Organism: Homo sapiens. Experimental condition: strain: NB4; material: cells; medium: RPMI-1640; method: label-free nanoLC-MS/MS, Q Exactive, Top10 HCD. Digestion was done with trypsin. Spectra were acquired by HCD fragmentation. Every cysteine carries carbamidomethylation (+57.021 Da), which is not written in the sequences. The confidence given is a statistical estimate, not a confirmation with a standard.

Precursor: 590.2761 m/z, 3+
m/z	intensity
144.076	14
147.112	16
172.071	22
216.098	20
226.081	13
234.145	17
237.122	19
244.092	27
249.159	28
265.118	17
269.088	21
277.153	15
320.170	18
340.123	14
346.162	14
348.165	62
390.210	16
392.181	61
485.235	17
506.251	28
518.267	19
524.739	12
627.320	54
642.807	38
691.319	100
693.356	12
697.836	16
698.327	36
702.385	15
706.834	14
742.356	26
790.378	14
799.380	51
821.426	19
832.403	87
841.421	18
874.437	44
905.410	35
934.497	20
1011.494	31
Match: [+43.0058]-QNAQCLHGDIAQSQR (secure)
Mods: carbamylation on the N-terminus; Elemental formula: C69H113N27O26S; Error: -0.3 ppm; Intensity explained: 37%; From protein: ATP-dependent RNA helicase DDX50 (DDX50, Q9BQ39); Position in protein: 413-427; Protein's organism: Homo sapiens; Precursor neutral mass: 1767.806 Da; Order not shown by the fragments: C5-L6, G8-D9, I10-A11, S13-R15
Fragment assignments: a1 at 144.076 | b1 at 172.071 | b2-NH3 at 269.088 | b3-NH3 at 340.123 | y3 at 390.210 | y9++ at 506.251 | y4 at 518.267 | y11++ at 642.807 | y12-H2O++ at 697.836 | y12-NH3++ at 698.327 | y6 at 702.385 | y12++ at 706.834 | y13++ at 742.356 | y14-H2O++ at 790.378 | y14++ at 799.380 | y8 at 874.437 | y9 at 1011.494